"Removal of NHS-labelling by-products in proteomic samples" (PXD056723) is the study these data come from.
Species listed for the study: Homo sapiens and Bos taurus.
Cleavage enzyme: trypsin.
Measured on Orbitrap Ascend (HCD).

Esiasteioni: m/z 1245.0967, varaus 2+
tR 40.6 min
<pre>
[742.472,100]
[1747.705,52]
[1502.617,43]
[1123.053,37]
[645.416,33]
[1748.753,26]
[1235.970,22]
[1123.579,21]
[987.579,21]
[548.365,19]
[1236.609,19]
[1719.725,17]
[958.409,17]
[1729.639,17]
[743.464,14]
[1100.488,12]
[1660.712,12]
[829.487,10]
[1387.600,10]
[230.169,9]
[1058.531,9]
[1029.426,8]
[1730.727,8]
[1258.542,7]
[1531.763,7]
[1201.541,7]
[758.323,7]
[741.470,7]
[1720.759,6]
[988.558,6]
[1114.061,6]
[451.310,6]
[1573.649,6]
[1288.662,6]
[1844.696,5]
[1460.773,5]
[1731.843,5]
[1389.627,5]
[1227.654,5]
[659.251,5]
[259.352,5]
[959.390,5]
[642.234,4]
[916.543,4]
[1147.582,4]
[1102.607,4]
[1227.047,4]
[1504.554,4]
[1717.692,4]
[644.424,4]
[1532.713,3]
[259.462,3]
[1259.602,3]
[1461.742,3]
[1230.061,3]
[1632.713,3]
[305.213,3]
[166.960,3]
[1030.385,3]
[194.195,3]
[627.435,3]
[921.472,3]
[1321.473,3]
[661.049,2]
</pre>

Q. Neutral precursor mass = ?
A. Computed: 2488.179 Da. Method: (m/z − 1.00728) × 2.

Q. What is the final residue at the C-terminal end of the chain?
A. K = lysine.

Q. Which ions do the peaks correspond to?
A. y1 +K[TMTpro] at 451.310, y2 +P at 548.365, y3 +P at 645.416, y4 +P at 742.472, y6 +SS at 916.543, y7 +A at 987.579, y8 +D at 1102.607, y10 +GE at 1288.662, y12 +AT at 1460.773, y13 +A at 1531.763, y15 +AE at 1731.843, y18^2 +REV at 1058.531, y19^2 +E at 1123.053, b5 at 659.251, b6 +V at 758.323, b8 +AE at 958.409, b9 +A at 1029.426, b10 +A at 1100.488, b11 +T at 1201.541, b12 +G at 1258.542, b13 +E at 1387.600, b14 +D at 1502.617, b15 +A at 1573.649, b16 +S at 1660.712, b17 +S at 1747.705, y19-H2O^2 at 1114.061, b5-NH3 at 642.234, b17-NH3 at 1730.727, a17 at 1719.725, parent-NH3^2 at 1236.609, cleaved tag at 305.213

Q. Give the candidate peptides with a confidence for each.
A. [Acetyl]-SDEREVAEAATGEDASSPPPK[TMTpro] [99%]

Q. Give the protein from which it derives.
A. Synaptic vesicle membrane protein VAT-1 homolog (VAT1, Q99536, Homo sapiens), residues 2 to 22.

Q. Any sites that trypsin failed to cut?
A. missed=1; after R4.

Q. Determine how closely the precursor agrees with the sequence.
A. The error is -4.1 ppm, given a calculated m/z of 1245.1018.

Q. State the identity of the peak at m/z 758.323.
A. m/z 758.323 represents b6, namely the first 6 residues (SDEREV), charge 1+.